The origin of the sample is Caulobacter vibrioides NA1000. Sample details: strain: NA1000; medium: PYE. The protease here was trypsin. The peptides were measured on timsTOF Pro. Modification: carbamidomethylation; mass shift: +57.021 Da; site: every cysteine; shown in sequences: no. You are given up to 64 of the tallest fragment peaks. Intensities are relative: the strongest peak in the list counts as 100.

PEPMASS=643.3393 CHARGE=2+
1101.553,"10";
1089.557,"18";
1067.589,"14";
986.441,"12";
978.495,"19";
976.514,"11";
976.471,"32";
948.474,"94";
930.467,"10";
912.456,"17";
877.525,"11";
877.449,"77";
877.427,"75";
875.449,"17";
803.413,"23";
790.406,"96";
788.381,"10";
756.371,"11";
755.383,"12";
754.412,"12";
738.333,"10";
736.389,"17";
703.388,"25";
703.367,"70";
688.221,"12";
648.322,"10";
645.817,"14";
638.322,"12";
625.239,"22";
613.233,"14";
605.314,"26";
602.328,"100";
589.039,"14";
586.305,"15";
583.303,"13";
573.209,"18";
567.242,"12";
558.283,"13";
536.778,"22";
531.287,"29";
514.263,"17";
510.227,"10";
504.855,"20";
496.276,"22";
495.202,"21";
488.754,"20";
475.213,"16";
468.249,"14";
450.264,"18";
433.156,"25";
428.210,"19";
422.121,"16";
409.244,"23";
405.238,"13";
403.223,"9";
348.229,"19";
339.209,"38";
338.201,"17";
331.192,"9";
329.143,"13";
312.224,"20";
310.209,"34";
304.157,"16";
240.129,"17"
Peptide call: [Gln->pyro-Glu]-QLIASSTAQVER
P(correct): 99%
Theoretical neutral mass: 1284.6674 Da
Intensity explained: 44%
Cleavages seen: 8 of 11
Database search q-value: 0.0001
Protein: Methyl-accepting chemotaxis protein (CCNA_01727, A0A0H3C7A0)
Residues: 354-365
Neutral mass: 1284.664 Da
Marked peaks: 304.157 = y2 +ER; 403.223 = y3 +V; 531.287 = y4 +Q; 602.328 = y5 +A; 703.367 = y6 +T; 790.406 = y7 +S; 877.427 = y8 +S; 948.474 = y9 +A; 338.201 = b3 +[Gln->pyro-Glu]-QLI; 409.244 = b4 +A; 496.276 = b5 +S; 583.303 = b6 +S; 755.383 = b8 +TA; 514.263 = y4-NH3; 930.467 = y9-H2O; 310.209 = a3; 428.210 = int AQVE